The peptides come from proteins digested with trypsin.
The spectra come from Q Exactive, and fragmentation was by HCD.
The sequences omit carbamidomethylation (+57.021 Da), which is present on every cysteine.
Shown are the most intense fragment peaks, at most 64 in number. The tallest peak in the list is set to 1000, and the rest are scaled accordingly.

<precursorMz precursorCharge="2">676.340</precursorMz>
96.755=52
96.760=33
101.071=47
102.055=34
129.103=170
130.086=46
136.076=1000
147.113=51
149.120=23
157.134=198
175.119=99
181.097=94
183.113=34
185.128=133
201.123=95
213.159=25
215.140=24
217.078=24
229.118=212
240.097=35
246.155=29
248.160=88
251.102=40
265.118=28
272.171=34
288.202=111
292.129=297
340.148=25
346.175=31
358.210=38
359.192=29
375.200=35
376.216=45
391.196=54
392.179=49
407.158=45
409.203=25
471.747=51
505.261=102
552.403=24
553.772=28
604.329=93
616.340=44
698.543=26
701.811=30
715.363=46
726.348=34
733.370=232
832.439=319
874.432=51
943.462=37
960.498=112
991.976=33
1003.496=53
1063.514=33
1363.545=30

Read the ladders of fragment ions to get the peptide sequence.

The precursor's neutral mass is 1350.665 Da, given m/z 676.340 and charge 2+.

Series: y; read from: C-terminus; start: water plus a proton (19.018):
y1 147.113: +128.095 = K
y2 248.160: +101.047 = T
y3 376.216: +128.056 = Q
y4 505.261: +129.045 = E
y5 604.329: +99.068 = V
y6 733.370: +129.041 = E
y7 832.439: +99.069 = V
y8 960.498: +128.059 = Q
Remainder from the last y ion to MH+: 391.17 = unidentified residues

Reading the b ions from the N-terminus, with a proton (1.007) as the start:
b2 229.118: +228.111 = possibly D + L/I, or E + V, or M + P (order not shown)
b3 392.179: +163.061 = Y

These steps get as far as [228.111 Da]YQVEVEQTK, leaving the gaps open.

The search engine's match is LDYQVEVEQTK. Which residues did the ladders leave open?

The gap of 228.111 is LD, calculated 228.111.
The whole peptide comes to 1350.667 Da, against 1350.665 measured.

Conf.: 0.99
Annotated peaks: 147.113 y1 | 248.160 y2 | 376.216 y3 | 505.261 y4 | 604.329 y5 | 733.370 y6 | 832.439 y7 | 960.498 y8 | 229.118 b2 | 392.179 b3 | 129.103 y1-H2O | 130.086 y1-NH3 | 358.210 y3-H2O | 359.192 y3-NH3 | 715.363 y6-H2O | 471.747 y8-H2O^2+ | 553.772 y9-NH3^2+ | 201.123 a2 | 292.129 internal YQ | 391.196 internal YQV | 407.158 internal DYQ | 101.071 imm Q | 102.055 imm E | 136.076 imm Y